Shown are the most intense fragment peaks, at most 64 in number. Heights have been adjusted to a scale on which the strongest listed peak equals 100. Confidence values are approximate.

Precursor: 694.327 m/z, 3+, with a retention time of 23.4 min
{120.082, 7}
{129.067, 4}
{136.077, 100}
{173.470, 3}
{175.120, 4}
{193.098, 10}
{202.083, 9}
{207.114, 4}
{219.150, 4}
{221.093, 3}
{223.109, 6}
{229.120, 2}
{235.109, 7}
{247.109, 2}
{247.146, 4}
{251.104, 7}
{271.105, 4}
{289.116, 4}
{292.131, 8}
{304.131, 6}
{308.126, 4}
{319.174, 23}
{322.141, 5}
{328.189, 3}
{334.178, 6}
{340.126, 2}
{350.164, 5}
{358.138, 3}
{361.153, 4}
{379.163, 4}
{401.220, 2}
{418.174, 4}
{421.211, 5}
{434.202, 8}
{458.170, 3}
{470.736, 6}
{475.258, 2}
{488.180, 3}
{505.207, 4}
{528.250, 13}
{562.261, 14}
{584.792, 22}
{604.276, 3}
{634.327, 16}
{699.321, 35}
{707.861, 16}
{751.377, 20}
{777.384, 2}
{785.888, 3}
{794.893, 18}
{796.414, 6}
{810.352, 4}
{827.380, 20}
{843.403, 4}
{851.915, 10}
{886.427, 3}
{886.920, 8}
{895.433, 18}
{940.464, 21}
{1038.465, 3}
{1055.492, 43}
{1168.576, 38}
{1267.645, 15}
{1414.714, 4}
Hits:
  AGYSNSSFVIDLQHQDGSR (confidence 99%)
Mods: none; Formula: C88H133N27O32; Calculated monoisotopic mass: 2079.9610 Da; Intensity explained: 94%; Protein match: S-layer protein (KsCSTR_09970, A0A6G7GLF5); Residues: 564-582; Organism: Kuenenia stuttgartiensis; Neutral mass: 2079.959 Da; Cleavage: one end was not made by the enzyme; Residues whose order the peaks leave open: A1-G2, G17-S18
Peak assignments:
m/z 120.082: imm(F)
m/z 129.067: b2
m/z 136.077: imm(Y)
m/z 175.120: y1
m/z 193.098: GY-CO internal
m/z 202.083: SN internal
m/z 207.114: SF-CO internal
m/z 219.150: FV-CO internal
m/z 221.093: GY internal
m/z 223.109: YS-CO internal
m/z 229.120: ID internal
m/z 235.109: SF internal
m/z 247.146: FV internal
m/z 251.104: YS internal
m/z 271.105: SNS-H2O internal
m/z 289.116: SNS internal
m/z 292.131: b3
m/z 304.131: SSF-H2O internal
m/z 308.126: GYS internal
m/z 319.174: y3
m/z 322.141: SSF internal
m/z 328.189: VID internal
m/z 334.178: SFV internal
m/z 350.164: y6²⁺
m/z 361.153: b4-H2O
m/z 379.163: b4
m/z 421.211: SSFV internal
m/z 434.202: y4
m/z 470.736: y8²⁺
m/z 475.258: FVID internal
m/z 528.250: y9²⁺
m/z 562.261: y5
m/z 584.792: y10²⁺
m/z 634.327: y11²⁺
m/z 699.321: y6
m/z 707.861: y12²⁺
m/z 751.377: y13²⁺
m/z 785.888: y14-H2O²⁺
m/z 794.893: y14²⁺
m/z 810.352: y7-NH3
m/z 827.380: y7
m/z 843.403: y15-NH3²⁺
m/z 851.915: y15²⁺
m/z 886.427: y16-H2O²⁺
m/z 886.920: y16-NH3²⁺
m/z 895.433: y16²⁺
m/z 940.464: y8
m/z 1038.465: y9-NH3
m/z 1055.492: y9
m/z 1168.576: y10
m/z 1267.645: y11
m/z 1414.714: y12

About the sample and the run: Sample origin: Candidatus Kuenenia stuttgartensis. Recorded for this sample: run type: fraction series; strain: CSTR1; material: cell extract; extract: size exclusion fraction F3 (0.5 mL); fraction: F3. Enzyme used for proteolysis: trypsin. The spectra come from Orbitrap Fusion, and fragmentation was by HCD.